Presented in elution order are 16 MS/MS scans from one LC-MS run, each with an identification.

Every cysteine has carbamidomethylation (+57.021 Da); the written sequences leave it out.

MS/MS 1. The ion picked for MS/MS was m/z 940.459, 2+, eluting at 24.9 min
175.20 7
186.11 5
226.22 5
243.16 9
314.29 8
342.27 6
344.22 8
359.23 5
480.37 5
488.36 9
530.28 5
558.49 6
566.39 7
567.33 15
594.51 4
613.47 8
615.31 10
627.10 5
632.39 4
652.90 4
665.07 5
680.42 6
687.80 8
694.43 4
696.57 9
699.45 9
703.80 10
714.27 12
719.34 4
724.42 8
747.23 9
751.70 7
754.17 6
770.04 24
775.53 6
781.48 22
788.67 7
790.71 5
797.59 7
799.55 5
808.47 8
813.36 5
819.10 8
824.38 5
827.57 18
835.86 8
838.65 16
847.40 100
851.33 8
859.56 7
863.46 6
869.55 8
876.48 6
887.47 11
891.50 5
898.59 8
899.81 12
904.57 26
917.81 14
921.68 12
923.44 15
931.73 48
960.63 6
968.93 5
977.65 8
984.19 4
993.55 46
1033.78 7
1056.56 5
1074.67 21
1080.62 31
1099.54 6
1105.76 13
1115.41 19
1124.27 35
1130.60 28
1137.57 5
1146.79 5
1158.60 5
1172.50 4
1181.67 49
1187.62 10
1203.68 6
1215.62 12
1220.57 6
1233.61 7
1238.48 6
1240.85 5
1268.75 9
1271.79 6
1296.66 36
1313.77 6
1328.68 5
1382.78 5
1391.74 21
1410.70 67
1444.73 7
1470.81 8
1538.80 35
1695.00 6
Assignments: 175.20: y1; 480.37: y4; 680.42: y6; 781.48: y7; 993.55: y9; 1080.62: y10; 1181.67: y11; 1296.66: y12; 1410.70: y13; 1538.80: y14; 770.04: y14^2+; 1695.00: y16; 186.11: b2; 243.16: b3; 342.27: b4; 699.45: b7; 887.47: b9; 1099.54: b11; 1313.77: b13; 488.36: y9-H2O^2+; 226.22: b3-NH3; 566.39: b6-H2O; 869.55: b9-H2O; 1382.78: b14-H2O; 314.29: a4; 859.56: a9; 567.33: y5 or b6-NH3; 931.73: precursor-H2O^2+
Rank 1: GQGVKNDTSPDTISYAAR 0.99
Backbone bonds with an ion: 13 of 17 | Precursor neutral mass: 1878.903 Da

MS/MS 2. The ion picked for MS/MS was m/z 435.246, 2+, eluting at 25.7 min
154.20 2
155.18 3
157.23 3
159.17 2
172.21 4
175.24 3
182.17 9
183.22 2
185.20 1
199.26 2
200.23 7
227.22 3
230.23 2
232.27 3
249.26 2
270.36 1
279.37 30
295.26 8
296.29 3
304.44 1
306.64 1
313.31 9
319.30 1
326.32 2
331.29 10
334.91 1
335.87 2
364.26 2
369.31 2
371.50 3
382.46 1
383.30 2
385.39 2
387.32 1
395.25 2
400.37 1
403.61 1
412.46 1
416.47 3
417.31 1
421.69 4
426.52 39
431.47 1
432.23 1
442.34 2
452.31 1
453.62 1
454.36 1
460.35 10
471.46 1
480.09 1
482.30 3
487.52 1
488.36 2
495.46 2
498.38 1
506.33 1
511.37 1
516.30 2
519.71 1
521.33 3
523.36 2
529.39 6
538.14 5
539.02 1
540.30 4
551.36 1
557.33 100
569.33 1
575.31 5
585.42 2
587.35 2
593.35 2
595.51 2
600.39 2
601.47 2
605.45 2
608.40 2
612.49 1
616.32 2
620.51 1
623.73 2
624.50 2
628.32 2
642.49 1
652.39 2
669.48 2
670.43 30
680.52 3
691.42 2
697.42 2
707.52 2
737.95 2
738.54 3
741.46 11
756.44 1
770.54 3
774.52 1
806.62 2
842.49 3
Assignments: 175.24: y1; 232.27: y2; 331.29: y3; 460.35: y4; 557.33: y5; 279.37: y5^2+; 670.43: y6; 741.46: y7; 200.23: b2; 313.31: b3; 157.23: y1-H2O; 540.30: y5-NH3; 182.17: b2-H2O; 295.26: b3-H2O; 521.33: b5-H2O; 172.21: a2; 426.52: precursor-H2O^2+
Rank 1: QALPEVGR 0.99
Backbone bonds with an ion: 7 of 7 | Precursor neutral mass: 868.477 Da

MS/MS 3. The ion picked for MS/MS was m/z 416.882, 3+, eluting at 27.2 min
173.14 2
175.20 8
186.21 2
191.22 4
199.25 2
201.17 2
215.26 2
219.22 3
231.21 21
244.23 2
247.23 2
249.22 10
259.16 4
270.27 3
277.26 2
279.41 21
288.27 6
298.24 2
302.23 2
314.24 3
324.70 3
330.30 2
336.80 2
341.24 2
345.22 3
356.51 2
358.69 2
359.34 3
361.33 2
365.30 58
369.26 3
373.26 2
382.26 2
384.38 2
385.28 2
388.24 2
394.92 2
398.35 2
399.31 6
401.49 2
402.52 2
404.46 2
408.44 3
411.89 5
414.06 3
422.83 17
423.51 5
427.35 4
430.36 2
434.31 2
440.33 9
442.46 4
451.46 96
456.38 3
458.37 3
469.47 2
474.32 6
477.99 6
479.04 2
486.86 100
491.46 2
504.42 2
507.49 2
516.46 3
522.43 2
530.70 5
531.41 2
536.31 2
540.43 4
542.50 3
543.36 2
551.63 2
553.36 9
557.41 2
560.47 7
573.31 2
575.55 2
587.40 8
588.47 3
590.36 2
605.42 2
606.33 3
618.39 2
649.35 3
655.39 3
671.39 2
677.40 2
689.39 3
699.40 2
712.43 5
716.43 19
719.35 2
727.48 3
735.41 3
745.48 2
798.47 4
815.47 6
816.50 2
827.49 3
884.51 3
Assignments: 175.20: y1; 279.41: y4^2+; 365.30: y6^2+; 422.83: y7^2+; 451.46: y8^2+; 486.86: y9^2+; 277.26: b2; 249.22: a2
Rank 1: EFAGDGDLIRR 0.99
Backbone bonds with an ion: 6 of 10 | Precursor neutral mass: 1247.624 Da

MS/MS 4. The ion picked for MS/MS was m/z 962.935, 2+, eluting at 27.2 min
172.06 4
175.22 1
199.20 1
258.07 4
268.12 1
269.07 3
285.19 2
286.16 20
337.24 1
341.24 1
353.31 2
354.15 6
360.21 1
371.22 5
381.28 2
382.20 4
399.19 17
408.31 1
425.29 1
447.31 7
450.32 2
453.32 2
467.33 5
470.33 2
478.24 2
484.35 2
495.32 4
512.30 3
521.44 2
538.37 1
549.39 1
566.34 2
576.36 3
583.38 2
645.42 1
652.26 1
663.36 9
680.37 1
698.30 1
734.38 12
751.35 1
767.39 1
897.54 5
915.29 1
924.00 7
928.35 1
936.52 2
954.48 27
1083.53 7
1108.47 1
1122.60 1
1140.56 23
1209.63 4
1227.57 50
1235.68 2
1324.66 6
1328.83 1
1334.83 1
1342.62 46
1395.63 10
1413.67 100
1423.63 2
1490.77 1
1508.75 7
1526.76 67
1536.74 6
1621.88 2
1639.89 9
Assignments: 175.22: y1; 360.21: y3; 447.31: y4; 576.36: y5; 663.36: y6; 734.38: y7; 897.54: y8; 1083.53: y10; 1140.56: y11; 1227.57: y12; 1342.62: y13; 1413.67: y14; 1526.76: y15; 1639.89: y16; 172.06: b2; 286.16: b3; 399.19: b4; 512.30: b5; 1209.63: y12-H2O; 1324.66: y13-H2O; 1395.63: y14-H2O; 1508.75: y15-H2O; 1621.88: y16-H2O; 269.07: b3-NH3; 381.28: b4-H2O; 382.20: b4-NH3; 495.32: b5-NH3; 566.34: b6-NH3; 258.07: a3; 371.22: a4
Rank 1: NGNIIADSGEGYASESNAR 0.99
Backbone bonds with an ion: 15 of 18 | Precursor neutral mass: 1923.855 Da

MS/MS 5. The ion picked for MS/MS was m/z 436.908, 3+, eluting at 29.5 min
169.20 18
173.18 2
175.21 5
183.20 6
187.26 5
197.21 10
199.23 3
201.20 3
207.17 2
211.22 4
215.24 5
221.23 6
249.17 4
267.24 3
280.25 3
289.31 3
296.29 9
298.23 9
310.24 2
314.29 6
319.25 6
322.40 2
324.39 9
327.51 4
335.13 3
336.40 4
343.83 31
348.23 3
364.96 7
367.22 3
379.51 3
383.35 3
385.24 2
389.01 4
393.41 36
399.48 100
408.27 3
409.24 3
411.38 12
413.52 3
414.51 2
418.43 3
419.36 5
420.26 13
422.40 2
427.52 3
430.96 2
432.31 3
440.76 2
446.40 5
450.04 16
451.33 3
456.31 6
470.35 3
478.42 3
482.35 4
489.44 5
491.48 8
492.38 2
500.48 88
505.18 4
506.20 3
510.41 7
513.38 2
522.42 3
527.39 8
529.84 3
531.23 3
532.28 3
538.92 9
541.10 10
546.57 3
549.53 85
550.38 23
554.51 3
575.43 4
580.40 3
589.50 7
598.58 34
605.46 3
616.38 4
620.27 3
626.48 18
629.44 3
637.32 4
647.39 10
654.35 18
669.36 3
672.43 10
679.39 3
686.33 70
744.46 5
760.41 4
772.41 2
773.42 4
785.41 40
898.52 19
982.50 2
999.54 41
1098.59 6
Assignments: 175.21: y1; 289.31: y2; 420.26: y3; 686.33: y5; 343.83: y5^2+; 785.41: y6; 393.41: y6^2+; 898.52: y7; 450.04: y7^2+; 999.54: y8; 500.48: y8^2+; 1098.59: y9; 598.58: y10^2+; 399.48: y10^3+; 211.22: b2; 310.24: b3; 411.38: b4; 532.28: y4-NH3; 491.48: y8-H2O^2+; 183.20: a2; 549.53: y9^2+ or y4
Rank 1: LPVTLVHEMNR 0.99
Backbone bonds with an ion: 9 of 10 | Precursor neutral mass: 1307.702 Da

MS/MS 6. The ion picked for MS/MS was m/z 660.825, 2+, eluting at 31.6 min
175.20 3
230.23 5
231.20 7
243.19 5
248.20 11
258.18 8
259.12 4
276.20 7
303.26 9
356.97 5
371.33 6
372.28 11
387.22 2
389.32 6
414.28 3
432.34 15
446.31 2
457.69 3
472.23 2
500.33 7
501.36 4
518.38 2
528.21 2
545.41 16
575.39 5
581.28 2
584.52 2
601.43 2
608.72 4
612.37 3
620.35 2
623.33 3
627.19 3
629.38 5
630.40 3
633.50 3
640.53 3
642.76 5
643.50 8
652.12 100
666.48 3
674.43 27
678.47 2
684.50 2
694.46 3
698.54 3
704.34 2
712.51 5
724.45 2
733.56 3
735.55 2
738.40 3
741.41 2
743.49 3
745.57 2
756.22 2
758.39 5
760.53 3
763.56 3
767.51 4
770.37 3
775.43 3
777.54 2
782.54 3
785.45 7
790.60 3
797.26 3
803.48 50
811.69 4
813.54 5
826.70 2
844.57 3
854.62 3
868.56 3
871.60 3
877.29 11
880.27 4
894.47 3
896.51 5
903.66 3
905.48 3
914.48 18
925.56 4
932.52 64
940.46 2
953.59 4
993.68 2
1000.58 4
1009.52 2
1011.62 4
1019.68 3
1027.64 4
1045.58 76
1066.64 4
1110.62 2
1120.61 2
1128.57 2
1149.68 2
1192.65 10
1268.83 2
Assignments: 175.20: y1; 303.26: y3; 432.34: y4; 545.41: y5; 674.43: y6; 803.48: y7; 932.52: y8; 1045.58: y9; 1192.65: y10; 276.20: b2; 389.32: b3; 518.38: b4; 414.28: y4-H2O; 785.45: y7-H2O; 914.48: y8-H2O; 1027.64: y9-H2O; 258.18: b2-H2O; 371.33: b3-H2O; 372.28: b3-NH3; 500.33: b4-H2O; 629.38: b5-H2O; 758.39: b6-H2O; 1000.58: b8-H2O; 1128.57: b10-H2O; 248.20: a2; 652.12: precursor-H2O^2+
Rank 1: QFLEEEIEGAR 0.99
Backbone bonds with an ion: 9 of 10 | Precursor neutral mass: 1319.635 Da

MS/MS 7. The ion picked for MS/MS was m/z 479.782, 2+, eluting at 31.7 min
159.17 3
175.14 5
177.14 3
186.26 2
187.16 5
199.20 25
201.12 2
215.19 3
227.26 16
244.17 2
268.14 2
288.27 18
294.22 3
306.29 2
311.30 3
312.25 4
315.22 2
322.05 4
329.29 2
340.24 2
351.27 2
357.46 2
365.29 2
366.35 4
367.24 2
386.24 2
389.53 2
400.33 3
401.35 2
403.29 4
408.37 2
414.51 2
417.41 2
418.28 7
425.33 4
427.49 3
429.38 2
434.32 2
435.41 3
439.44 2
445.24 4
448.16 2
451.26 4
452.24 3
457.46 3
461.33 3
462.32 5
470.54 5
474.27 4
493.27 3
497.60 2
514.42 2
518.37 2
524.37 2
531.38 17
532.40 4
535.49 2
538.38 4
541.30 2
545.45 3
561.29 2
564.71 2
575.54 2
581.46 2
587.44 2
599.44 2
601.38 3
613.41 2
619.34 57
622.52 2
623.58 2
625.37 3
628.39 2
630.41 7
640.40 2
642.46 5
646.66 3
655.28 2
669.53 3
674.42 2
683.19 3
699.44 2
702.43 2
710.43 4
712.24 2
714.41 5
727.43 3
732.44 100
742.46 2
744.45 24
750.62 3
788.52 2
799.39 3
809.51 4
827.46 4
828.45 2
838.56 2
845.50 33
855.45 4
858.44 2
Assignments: 175.14: y1; 288.27: y2; 403.29: y3; 619.34: y5; 732.44: y6; 845.50: y7; 227.26: b2; 386.24: y3-NH3; 601.38: y5-H2O; 714.41: y6-H2O; 538.38: b5-H2O; 199.20: a2; 312.25: a3
Rank 1: LLISEDLR 0.99
Backbone bonds with an ion: 6 of 7 | Precursor neutral mass: 957.549 Da

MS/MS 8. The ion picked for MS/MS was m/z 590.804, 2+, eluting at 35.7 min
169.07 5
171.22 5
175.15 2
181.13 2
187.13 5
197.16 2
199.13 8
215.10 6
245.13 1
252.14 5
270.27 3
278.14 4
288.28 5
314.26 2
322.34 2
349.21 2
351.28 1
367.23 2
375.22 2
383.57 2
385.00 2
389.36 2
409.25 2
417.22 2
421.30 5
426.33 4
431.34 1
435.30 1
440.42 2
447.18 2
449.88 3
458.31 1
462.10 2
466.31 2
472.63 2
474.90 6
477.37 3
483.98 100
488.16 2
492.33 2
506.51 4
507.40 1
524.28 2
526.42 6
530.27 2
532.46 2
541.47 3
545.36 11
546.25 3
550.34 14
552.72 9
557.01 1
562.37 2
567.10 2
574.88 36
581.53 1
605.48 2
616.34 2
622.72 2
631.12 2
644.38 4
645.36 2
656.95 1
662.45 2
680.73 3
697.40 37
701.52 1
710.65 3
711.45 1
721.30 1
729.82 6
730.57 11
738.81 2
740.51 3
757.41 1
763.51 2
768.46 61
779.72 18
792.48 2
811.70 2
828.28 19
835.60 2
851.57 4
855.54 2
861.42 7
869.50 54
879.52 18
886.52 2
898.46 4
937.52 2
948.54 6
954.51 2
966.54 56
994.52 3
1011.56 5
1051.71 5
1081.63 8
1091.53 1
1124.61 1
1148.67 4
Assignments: 175.15: y1; 322.34: y2; 421.30: y3; 550.34: y4; 697.40: y5; 768.46: y6; 869.50: y7; 966.54: y8; 483.98: y8^2+; 1081.63: y9; 541.47: y9^2+; 215.10: b2; 851.57: y7-H2O; 948.54: y8-H2O; 197.16: b2-H2O; 466.31: b5-H2O; 187.13: a2
Rank 1: VDPTAFEVFR 0.99
Backbone bonds with an ion: 9 of 9 | Precursor neutral mass: 1179.593 Da

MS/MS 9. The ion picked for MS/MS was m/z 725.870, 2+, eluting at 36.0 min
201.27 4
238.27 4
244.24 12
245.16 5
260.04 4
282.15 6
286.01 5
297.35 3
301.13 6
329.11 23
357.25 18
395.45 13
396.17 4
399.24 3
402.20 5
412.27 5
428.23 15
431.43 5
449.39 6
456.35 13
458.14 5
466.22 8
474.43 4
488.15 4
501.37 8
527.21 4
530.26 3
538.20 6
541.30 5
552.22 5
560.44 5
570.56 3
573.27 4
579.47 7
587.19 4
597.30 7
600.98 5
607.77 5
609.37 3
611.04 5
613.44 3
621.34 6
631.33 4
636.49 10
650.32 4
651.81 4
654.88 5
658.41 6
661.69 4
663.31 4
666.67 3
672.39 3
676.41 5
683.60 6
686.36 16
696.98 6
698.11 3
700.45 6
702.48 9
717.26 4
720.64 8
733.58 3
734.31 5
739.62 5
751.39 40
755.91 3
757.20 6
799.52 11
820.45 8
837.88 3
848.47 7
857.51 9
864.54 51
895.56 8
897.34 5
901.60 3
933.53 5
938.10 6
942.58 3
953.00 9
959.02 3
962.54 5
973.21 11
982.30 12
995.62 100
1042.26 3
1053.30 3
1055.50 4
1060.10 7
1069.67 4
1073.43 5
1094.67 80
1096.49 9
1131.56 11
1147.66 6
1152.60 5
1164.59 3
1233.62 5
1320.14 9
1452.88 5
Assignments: 395.45: y3; 579.47: y5; 636.49: y6; 751.39: y7; 864.54: y8; 995.62: y9; 1094.67: y10; 244.24: b3; 357.25: b4; 456.35: b5; 700.45: b7; 449.39: y4-NH3; 428.23: a5
Rank 1: GADIVMIDGIAGYR 0.99
Backbone bonds with an ion: 8 of 13 | Precursor neutral mass: 1449.725 Da

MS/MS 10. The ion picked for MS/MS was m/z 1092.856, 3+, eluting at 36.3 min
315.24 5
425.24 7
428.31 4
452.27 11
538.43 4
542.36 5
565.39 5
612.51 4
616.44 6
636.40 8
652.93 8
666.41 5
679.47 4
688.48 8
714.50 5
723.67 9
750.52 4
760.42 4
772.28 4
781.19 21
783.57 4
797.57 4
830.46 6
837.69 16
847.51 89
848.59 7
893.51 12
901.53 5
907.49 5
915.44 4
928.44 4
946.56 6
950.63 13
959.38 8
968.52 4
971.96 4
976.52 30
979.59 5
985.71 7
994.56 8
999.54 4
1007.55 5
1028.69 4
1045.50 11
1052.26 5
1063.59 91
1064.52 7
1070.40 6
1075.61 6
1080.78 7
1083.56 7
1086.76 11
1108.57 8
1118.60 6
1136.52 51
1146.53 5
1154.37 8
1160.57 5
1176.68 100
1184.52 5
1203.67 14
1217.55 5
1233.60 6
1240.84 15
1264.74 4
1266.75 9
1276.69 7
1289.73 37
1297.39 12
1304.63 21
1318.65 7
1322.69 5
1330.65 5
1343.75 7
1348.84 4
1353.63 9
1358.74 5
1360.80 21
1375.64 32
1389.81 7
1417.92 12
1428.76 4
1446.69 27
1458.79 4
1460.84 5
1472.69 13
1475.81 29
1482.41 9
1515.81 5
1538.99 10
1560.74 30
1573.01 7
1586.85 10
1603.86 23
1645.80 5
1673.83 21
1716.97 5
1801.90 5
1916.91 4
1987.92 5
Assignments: 452.27: y3; 565.39: y4; 636.40: y5; 750.52: y6; 847.51: y7; 976.52: y8; 1063.59: y9; 1176.68: y10; 1289.73: y11; 1360.80: y12; 1475.81: y13; 1603.86: y14; 1716.97: y15; 893.51: b8; 1007.55: b10; 1136.52: b11; 1233.60: b12; 1304.63: b13; 652.93: b13^2+; 1375.64: b14; 688.48: b14^2+; 1446.69: b15; 723.67: b15^2+; 1560.74: b16; 781.19: b16^2+; 1673.83: b17; 837.69: b17^2+; 1801.90: b18; 901.53: b18^2+; 1916.91: b19; 1987.92: b20; 994.56: b20^2+; 830.46: y7-NH3; 1045.50: y9-H2O; 1343.75: y12-NH3; 1458.79: y13-NH3; 1586.85: y14-NH3; 1118.60: b11-H2O; 1428.76: b15-H2O; 1108.57: a11; 848.59: y7 13C; 1064.52: y9 13C
Rank 1: ASAFTDYHGGEPAAANIQDAILSEPNAIYNR 0.99
Backbone bonds with an ion: 20 of 30 | Precursor neutral mass: 3275.546 Da

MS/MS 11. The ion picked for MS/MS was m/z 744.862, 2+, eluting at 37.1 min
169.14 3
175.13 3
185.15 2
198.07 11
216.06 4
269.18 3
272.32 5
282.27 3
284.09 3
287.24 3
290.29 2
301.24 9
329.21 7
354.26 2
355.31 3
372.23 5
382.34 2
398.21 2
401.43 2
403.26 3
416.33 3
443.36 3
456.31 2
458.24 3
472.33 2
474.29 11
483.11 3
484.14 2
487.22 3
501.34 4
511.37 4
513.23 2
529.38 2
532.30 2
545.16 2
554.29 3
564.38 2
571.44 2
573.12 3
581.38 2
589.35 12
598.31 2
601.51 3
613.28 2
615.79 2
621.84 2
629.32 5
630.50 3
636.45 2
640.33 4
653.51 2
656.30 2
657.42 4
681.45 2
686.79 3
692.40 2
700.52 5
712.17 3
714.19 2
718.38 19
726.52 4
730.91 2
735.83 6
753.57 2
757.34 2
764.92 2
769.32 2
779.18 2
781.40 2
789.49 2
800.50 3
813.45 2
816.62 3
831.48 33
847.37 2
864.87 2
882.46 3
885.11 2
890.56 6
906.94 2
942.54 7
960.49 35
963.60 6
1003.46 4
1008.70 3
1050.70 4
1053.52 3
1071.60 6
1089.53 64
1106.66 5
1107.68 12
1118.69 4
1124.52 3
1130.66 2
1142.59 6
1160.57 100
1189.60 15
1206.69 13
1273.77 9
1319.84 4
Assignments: 175.13: y1; 290.29: y2; 403.26: y3; 474.29: y4; 589.35: y5; 718.38: y6; 831.48: y7; 960.49: y8; 1089.53: y9; 1160.57: y10; 1273.77: y11; 216.06: b3; 329.21: b4; 529.38: b6; 456.31: y4-H2O; 813.45: y7-H2O; 942.54: y8-H2O; 1071.60: y9-H2O; 1142.59: y10-H2O; 198.07: b3-H2O; 511.37: b6-H2O; 640.33: b7-H2O; 882.46: b9-H2O; 301.24: a4; 372.23: a5; 501.34: a6
Rank 1: GSAIAEELEDAIDR 0.99
Backbone bonds with an ion: 11 of 13 | Precursor neutral mass: 1487.709 Da

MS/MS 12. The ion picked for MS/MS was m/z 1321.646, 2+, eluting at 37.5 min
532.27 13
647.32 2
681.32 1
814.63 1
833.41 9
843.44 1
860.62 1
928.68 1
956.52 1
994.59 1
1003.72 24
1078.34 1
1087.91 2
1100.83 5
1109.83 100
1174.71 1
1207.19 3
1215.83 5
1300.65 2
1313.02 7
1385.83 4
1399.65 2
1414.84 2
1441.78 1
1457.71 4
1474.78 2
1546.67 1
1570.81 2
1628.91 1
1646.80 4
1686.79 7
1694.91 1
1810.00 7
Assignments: 532.27: y6; 647.32: y7; 833.41: y9; 1686.79: y16; 1003.72: y19^2+; 1109.83: y21^2+; 1215.83: y23^2+; 956.52: b9; 1694.91: b15; 1810.00: b16; 1457.71: y14-NH3; 1100.83: y21-H2O^2+
Rank 1: LVPDPDTFAVLPWRSDGEDGSAAAR 0.90
Backbone bonds with an ion: 8 of 24 | Precursor neutral mass: 2641.277 Da

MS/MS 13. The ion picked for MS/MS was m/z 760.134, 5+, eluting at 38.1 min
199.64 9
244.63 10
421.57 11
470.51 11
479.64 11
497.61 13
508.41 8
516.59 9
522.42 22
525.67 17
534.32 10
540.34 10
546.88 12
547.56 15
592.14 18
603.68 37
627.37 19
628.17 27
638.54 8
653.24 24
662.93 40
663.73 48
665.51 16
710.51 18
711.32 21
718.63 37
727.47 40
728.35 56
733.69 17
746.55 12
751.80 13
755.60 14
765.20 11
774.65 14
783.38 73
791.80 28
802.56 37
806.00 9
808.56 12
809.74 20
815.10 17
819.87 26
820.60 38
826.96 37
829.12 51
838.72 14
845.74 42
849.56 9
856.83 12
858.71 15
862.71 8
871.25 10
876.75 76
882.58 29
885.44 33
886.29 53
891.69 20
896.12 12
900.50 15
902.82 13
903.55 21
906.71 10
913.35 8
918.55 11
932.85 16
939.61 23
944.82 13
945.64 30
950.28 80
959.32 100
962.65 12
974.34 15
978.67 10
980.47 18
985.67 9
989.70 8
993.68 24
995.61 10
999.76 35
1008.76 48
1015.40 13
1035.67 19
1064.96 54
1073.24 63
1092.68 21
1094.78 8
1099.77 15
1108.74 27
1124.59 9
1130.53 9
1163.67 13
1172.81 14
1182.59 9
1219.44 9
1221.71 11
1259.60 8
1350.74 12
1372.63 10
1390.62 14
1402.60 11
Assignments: 665.51: y5; 802.56: y6; 939.61: y7; 1182.59: y9; 662.93: y11^2+; 727.47: y12^2+; 826.96: y14^2+; 1015.40: b9; 508.41: b9^2+; 1130.53: b10; 1259.60: b11; 1390.62: b12; 829.12: b14^2+; 885.44: b15^2+; 959.32: b16^2+; 1008.76: b17^2+; 1073.24: b18^2+; 1108.74: b19^2+; 1172.81: b20^2+; 1372.63: b12-H2O
Rank 1: EADDIRDEADEMHELFVEAQEAADQHHEDFVR 0.99
Backbone bonds with an ion: 16 of 31 | Precursor neutral mass: 3795.634 Da

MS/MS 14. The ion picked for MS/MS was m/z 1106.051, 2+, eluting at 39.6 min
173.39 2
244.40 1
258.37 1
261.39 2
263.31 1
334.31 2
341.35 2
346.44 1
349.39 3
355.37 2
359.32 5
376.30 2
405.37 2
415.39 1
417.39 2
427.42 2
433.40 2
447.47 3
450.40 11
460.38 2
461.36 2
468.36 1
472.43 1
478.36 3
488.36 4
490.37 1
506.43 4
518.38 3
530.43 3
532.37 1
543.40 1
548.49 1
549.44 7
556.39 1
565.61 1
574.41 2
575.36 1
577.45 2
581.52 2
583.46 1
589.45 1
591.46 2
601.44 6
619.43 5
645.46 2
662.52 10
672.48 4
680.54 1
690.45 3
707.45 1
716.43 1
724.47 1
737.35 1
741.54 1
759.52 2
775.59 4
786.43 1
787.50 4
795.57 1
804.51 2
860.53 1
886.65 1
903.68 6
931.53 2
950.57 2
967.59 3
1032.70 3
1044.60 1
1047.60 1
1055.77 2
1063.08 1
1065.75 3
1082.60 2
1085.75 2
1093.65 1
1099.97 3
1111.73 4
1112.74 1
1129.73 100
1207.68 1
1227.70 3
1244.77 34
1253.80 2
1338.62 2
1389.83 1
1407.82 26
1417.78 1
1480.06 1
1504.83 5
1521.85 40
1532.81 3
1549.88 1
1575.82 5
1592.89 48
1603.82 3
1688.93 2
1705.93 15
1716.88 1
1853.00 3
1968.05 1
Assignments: 349.39: y3; 450.40: y4; 549.44: y5; 662.52: y6; 775.59: y7; 903.68: y8; 1032.70: y9; 1129.73: y10; 1244.77: y11; 1407.82: y12; 1521.85: y13; 1592.89: y14; 1705.93: y15; 1853.00: y16; 359.32: b4; 506.43: b5; 619.43: b6; 690.45: b7; 967.59: b9; 1111.73: y10-H2O; 1227.70: y11-NH3; 1504.83: y13-NH3; 1575.82: y14-NH3; 488.36: b5-H2O; 601.44: b6-H2O; 672.48: b7-H2O; 787.50: b8-NH3; 1532.81: b14-NH3; 478.36: a5
Rank 1: TAADFLANYDPEQILVTSSR 0.99
Backbone bonds with an ion: 14 of 19 | Precursor neutral mass: 2210.087 Da

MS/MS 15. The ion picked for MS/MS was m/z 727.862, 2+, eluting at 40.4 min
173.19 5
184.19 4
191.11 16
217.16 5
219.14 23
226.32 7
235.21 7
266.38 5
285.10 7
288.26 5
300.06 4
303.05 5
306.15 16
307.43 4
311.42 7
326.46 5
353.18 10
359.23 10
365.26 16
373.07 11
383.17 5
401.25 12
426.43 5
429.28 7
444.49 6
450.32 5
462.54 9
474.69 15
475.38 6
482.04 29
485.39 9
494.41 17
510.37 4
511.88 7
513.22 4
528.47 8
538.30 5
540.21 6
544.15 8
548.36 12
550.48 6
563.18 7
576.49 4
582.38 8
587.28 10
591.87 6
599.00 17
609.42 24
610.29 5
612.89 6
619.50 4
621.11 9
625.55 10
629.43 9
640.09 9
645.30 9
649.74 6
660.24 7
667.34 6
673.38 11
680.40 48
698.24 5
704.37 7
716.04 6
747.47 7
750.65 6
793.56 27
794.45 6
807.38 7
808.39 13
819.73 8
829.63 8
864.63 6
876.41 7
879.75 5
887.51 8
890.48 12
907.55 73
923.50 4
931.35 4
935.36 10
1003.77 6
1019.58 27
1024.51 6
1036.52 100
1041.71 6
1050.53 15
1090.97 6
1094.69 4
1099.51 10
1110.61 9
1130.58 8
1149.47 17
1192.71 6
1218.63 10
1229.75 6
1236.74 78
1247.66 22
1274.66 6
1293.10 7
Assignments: 365.26: y3; 494.41: y4; 609.42: y5; 680.40: y6; 793.56: y7; 907.55: y8; 1036.52: y9; 1149.47: y10; 1236.74: y11; 219.14: b2; 306.15: b3; 548.36: b5; 890.48: y8-NH3; 1019.58: y9-NH3; 1218.63: y11-H2O; 288.26: b3-H2O; 401.25: b4-H2O; 645.30: b6-NH3; 829.63: b8-NH3; 191.11: a2; 610.29: y5 13C; 794.45: y7 13C
Rank 1: AFSLENLADEFAK 0.99
Backbone bonds with an ion: 9 of 12 | Precursor neutral mass: 1453.709 Da

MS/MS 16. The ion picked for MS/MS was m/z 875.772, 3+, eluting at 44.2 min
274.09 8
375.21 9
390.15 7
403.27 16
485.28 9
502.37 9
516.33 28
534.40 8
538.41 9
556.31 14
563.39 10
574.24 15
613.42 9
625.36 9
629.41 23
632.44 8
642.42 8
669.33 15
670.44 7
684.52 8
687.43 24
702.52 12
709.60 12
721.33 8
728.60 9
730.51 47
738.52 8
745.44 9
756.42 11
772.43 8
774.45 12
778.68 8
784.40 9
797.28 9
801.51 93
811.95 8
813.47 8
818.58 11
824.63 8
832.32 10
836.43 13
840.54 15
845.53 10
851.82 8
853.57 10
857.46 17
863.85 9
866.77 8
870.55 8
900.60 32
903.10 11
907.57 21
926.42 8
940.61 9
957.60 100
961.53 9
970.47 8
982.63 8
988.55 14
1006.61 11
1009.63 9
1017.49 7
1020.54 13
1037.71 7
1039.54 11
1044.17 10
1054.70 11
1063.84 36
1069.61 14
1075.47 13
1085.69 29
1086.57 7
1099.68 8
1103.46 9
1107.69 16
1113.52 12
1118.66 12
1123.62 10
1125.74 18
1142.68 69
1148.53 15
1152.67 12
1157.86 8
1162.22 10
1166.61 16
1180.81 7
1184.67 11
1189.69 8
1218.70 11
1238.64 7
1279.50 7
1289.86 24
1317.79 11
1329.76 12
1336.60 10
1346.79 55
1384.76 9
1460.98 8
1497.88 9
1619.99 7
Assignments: 274.09: y2; 403.27: y3; 516.33: y4; 629.41: y5; 730.51: y6; 801.51: y7; 900.60: y8; 957.60: y9; 1085.69: y10; 1142.68: y11; 1289.86: y12; 1346.79: y13; 1619.99: y15; 926.42: y17^2+; 970.47: y18^2+; 574.24: b6; 687.43: b7; 774.45: b8; 1006.61: b10; 1166.61: b11; 1279.50: b12; 1336.60: b13; 940.61: y9-NH3; 1329.76: y13-NH3; 1017.49: y19-H2O^2+; 485.28: b5-H2O; 556.31: b6-H2O; 756.42: b8-H2O; 857.46: b9-H2O; 1148.53: b11-H2O; 1086.57: y10 13C
Rank 1: TGQDTALSTMCIGFGQGVATILERV 0.99
Backbone bonds with an ion: 17 of 24 | Precursor neutral mass: 2624.294 Da

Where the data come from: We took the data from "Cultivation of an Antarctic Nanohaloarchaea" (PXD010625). Experimental condition: run type: fraction series; organism: Candidatus Nanohaloarchaeum antarcticus with Halorubrum lacusprofundi (enrichment co-culture); material: cells (whole cell protein extract); extract: SDS-PAGE gel slice, in-gel trypsin digest; fraction: gel slice 52-95 kDa. Digest: trypsin. Tandem mass spectra were obtained on Orbitrap Fusion Lumos. Expect fragment mass errors of up to 0.5 m/z.